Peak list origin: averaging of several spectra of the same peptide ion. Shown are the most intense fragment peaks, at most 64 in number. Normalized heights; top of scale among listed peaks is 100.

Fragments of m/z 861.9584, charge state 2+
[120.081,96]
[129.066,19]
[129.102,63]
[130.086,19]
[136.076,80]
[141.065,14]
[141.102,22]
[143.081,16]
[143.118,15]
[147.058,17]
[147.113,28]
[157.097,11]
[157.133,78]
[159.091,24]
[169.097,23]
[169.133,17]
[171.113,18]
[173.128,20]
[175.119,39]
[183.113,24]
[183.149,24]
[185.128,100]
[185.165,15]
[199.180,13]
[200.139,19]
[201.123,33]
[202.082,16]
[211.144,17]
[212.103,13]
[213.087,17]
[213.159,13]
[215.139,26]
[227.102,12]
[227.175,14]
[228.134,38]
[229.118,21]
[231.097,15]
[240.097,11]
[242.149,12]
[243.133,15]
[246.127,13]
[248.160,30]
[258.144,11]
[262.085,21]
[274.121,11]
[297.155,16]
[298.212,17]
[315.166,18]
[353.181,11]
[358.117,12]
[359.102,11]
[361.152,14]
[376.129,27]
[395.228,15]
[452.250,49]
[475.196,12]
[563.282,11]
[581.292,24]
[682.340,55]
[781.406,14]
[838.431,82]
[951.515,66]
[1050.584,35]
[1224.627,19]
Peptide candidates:
#1 ALLNSM[Carbamyl]VIGVTEGFTK (99%)
Matched intensity: 74% | Cleavages seen: 13 of 15 | Protein: Large ribosomal subunit protein uL6 (rplF, P0AG55) | Residues: 70-85 | Taxon: Escherichia coli | Residues whose order the peaks leave open: A1-L2, N4-S5
Identified fragments: 120.081 -> immonium F; 129.102 -> y1-H2O; 130.086 -> y1-NH3; 143.118 -> internal-IG-CO; 147.113 -> y1; 157.097 -> internal-GV; 157.133 -> a2; 171.113 -> internal-IG; 173.128 -> internal-VT-CO; 183.113 -> internal-VT-H2O; 185.128 -> b2; 185.165 -> internal-VI-CO; 199.180 -> internal-LL-CO; 200.139 -> internal-LN-CO; 201.123 -> internal-VT; 202.082 -> internal-NS; 213.087 -> internal-TE-H2O; 213.159 -> internal-VI; 227.175 -> internal-LL; 228.134 -> internal-LN; 231.097 -> internal-TE; 246.127 -> internal-M[Carbamyl]V-CO; 248.160 -> y2; 258.144 -> internal-GVT; 262.085 -> internal-SM[Carbamyl]; 274.121 -> internal-M[Carbamyl]V; 297.155 -> internal-LNS-H2O; 298.212 -> b3; 315.166 -> internal-LNS; 358.117 -> internal-NSM[Carbamyl]-H2O; 361.152 -> internal-SM[Carbamyl]V; 376.129 -> internal-NSM[Carbamyl]; 395.228 -> y3; 452.250 -> y4; 475.196 -> internal-NSM[Carbamyl]V; 563.282 -> y5-H2O; 581.292 -> y5; 682.340 -> y6; 781.406 -> y7; 838.431 -> y8; 951.515 -> y9; 1050.584 -> y10; 1224.627 -> y11

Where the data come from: The specimen is from Escherichia coli. Tandem mass spectra were obtained by HCD.